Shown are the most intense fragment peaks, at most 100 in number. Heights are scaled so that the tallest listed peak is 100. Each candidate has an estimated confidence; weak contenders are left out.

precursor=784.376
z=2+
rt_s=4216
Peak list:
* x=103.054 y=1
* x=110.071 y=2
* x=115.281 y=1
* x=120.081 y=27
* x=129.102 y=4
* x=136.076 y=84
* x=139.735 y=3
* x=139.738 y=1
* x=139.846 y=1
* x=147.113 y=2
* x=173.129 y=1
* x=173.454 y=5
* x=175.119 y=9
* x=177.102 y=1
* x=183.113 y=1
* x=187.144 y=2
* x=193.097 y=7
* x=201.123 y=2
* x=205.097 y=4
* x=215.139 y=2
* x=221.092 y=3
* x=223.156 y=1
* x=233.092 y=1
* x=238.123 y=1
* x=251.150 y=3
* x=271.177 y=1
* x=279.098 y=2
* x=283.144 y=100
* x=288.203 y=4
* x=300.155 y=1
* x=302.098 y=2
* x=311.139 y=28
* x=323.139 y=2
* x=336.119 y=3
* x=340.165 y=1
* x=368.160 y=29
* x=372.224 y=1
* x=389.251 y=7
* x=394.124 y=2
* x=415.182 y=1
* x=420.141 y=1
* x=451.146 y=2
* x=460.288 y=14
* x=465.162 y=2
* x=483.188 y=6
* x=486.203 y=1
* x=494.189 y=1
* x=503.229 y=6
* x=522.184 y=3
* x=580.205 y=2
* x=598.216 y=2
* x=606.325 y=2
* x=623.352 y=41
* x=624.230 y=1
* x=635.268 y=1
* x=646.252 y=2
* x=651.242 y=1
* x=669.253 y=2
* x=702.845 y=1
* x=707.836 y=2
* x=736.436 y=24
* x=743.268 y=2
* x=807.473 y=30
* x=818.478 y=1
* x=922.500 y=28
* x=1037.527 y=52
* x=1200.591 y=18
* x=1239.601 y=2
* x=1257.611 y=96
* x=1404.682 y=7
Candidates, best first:
1. YFGYDDAIYATLR - secure
Modified residues: none; Elemental formula: C74H102N16O22; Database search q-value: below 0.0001; Neutral mass: 1566.737 Da
Peak assignments: y1 175.12; y2 288.20; y3 389.25; y4 460.29; y5 623.35; y6 736.44; y7 807.47; y8 922.50; y9 1037.53; y10 1200.59; y11 1257.61; y12 1404.68; y12^2 702.85; b2 311.14; b3 368.16; b5 646.25; y2-NH3 271.18; y3-NH3 372.22; y5-NH3 606.33; y11-H2O 1239.60; b6-H2O 743.27; a2 283.14; a3 340.17; internal FG-CO 177.10; internal TL-CO 187.14; internal GY-CO 193.10; internal FG 205.10; internal TL 215.14; internal GY 221.09; internal YD 279.10; internal DAI 300.16; internal DDA 302.10; internal GYD 336.12; internal YDD 394.12; internal DDAI 415.18; internal GYDD 451.15; internal YDDA 465.16; internal FGYD 483.19; immonium F 120.08; immonium Y 136.08

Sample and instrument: Organisms in this study: Sulfurospirillum multivorans and Sulfurospirillum cavolei NBRC 109482. Proteolysis: trypsin. MS instrument: Orbitrap Fusion | fragmentation: HCD.